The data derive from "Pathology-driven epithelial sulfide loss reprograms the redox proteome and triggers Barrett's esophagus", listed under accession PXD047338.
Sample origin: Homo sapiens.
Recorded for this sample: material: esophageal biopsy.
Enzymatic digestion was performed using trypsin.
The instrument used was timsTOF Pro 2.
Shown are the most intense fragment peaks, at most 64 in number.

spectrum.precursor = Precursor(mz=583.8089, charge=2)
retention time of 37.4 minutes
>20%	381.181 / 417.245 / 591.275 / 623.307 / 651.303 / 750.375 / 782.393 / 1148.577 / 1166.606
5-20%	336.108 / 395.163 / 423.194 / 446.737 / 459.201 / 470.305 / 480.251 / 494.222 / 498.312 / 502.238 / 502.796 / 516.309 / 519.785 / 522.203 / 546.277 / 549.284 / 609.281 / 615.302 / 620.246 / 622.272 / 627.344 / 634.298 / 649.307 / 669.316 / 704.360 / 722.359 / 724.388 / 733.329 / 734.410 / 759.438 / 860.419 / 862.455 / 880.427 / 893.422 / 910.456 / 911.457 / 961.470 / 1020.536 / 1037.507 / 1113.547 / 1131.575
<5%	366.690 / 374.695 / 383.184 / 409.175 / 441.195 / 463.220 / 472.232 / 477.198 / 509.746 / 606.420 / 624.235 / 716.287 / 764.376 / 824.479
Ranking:
1) KQQLEVELR with an aluminium ion in place of three protons (+23.958 Da) (unlocalised) 90%
Protein match: Desmoplakin (DSP, P15924)
Protein positions: 1444-1452
Taxon: Homo sapiens
Measured neutral mass: 1165.603 Da
Peak annotations:
ion	m/z
y3	417.245
y4	516.309
y5	669.316
y6	782.393
y7	910.456
b4	498.312
b5	651.303
b6	750.375
y6-H2O	764.376
y6-NH3++	383.184
y7-NH3	893.422
b6-H2O++	366.690
a4	470.305
a5	623.307
parent	1166.606
int(QLE[Cation:Al]V)	494.222